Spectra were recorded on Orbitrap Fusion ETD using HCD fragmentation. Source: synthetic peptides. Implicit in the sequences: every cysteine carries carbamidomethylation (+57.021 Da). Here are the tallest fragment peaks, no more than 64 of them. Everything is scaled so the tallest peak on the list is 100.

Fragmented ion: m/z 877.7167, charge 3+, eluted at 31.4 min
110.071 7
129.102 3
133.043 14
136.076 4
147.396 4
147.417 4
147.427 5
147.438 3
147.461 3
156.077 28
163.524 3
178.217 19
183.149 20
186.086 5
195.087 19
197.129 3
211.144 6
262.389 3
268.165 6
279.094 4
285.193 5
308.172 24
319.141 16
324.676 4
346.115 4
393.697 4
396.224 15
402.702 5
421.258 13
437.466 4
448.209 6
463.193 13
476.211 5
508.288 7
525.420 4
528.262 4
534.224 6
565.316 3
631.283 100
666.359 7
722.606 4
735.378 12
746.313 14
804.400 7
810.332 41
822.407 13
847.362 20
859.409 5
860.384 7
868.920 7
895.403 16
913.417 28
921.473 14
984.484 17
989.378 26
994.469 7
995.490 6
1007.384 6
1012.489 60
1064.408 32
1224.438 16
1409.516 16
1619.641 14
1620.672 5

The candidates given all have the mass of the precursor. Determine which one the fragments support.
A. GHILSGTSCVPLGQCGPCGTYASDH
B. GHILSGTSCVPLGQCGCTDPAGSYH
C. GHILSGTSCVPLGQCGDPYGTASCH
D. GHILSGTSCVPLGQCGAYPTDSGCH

GHILSGTSCVPLGQCGCTDPAGSYH, option B.

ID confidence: near certain, 99%
Identified fragments: {"Imm-H": 110.071, "Imm-C(cam)": 133.043, "Imm-Y": 136.076, "y1": 156.077, "int. PL-CO": 183.149, "int. GQ": 186.086, "b2": 195.087, "int. VP": 197.129, "int. PL": 211.144, "int. PLG": 268.165, "b3": 308.172, "y2": 319.141, "b7-H2O++": 324.676, "int. GQC": 346.115, "int. PLGQ": 396.224, "b4": 421.258, "b9-H2O++": 448.209, "y4": 463.193, "int. PAGSY": 476.211, "b5": 508.288, "y5": 534.224, "b6": 565.316, "y6": 631.283, "b7": 666.359, "b8-H2O": 735.378, "y7": 746.313, "y15++": 810.332, "y8": 847.362, "b9-H2O": 895.403, "b9": 913.417, "a10": 984.484, "y9-H2O": 989.378, "b10-H2O": 994.469, "y9": 1007.384, "b10": 1012.489, "y10": 1064.408, "y11": 1224.438, "y13": 1409.516, "y15": 1619.641}